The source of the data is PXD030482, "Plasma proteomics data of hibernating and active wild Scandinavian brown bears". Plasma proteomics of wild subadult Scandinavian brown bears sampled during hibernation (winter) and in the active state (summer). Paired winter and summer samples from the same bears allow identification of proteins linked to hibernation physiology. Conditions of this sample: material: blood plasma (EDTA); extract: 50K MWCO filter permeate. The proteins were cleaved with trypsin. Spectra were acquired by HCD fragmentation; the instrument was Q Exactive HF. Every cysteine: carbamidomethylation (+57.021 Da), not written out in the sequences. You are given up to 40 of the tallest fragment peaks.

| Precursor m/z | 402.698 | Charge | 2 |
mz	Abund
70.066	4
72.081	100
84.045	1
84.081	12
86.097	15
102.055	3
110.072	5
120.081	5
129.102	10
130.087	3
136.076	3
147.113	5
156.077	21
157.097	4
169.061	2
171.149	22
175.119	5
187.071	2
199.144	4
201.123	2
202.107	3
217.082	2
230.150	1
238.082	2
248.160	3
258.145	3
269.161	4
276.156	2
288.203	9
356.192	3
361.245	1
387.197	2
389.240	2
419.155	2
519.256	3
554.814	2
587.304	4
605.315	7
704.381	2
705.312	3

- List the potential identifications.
  VGEYSLH
Assignment confidence: secure, 99%

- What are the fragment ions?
  156.077 y1, 269.161 y2, 356.192 y3, 519.256 y4, 157.097 b2, 129.102 a2, 258.145 a3, 169.061 GE-H2O internal, 187.071 GE internal, 201.123 SL internal, 72.081 immonium V, 84.045 immonium E-H2O, 86.097 immonium L/I, 102.055 immonium E, 110.072 immonium H, 136.076 immonium Y

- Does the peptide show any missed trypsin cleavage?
  None.

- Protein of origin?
  Pentraxin family member (APCS, A0A452RBJ4, Ursus americanus), residues 87 to 93; number of other genes with the same peptide: 1.